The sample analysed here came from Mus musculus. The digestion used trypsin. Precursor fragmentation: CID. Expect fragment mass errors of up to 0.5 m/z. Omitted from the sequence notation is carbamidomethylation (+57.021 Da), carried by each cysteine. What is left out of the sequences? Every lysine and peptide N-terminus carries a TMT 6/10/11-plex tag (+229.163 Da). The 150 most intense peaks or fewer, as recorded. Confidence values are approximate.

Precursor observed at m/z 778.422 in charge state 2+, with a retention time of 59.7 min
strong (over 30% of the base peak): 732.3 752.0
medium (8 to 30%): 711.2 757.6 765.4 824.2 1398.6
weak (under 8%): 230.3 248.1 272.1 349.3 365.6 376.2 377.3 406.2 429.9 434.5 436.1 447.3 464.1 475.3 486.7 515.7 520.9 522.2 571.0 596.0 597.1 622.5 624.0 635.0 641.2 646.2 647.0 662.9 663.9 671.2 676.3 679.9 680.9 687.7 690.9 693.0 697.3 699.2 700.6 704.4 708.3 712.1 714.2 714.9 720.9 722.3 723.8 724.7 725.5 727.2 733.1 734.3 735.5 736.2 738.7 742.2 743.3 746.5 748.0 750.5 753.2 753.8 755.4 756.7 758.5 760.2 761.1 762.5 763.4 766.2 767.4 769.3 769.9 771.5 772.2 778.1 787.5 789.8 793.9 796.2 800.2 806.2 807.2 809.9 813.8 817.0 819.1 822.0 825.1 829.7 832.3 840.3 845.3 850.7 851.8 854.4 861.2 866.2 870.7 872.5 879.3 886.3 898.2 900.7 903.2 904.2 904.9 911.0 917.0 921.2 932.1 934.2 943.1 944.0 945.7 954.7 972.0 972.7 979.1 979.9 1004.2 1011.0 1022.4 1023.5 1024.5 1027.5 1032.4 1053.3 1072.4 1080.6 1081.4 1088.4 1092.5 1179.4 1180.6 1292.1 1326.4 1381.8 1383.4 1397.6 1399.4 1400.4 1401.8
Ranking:
* FSCSLPCVK: high, 99%
PTMs: only the fixed ones; Molecular formula: C63[13C]8H116N14[15N]2O18S2; Share of listed intensity explained: 23%; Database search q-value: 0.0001; Source protein: Box C/D snoRNA protein 1 (Znhit6, Q3UFB2); Protein's organism: Mus musculus; Measured neutral mass: 1554.829 Da
Peak annotations:
- y1 +K, 376.2
- y2 +V, 475.3
- y4 +PC, 732.3
- y5 +L, 845.3
- y7 +CS, 1092.5
- y8 +S, 1179.4
- b3 +FSC, 624.0
- b4 +S, 711.2
- b5 +L, 824.2
- b5-H2O, 806.2
- b4 iso1, 712.1
- y4 iso1, 733.1
- b5-H2O iso1, 807.2
- b5 iso1, 825.1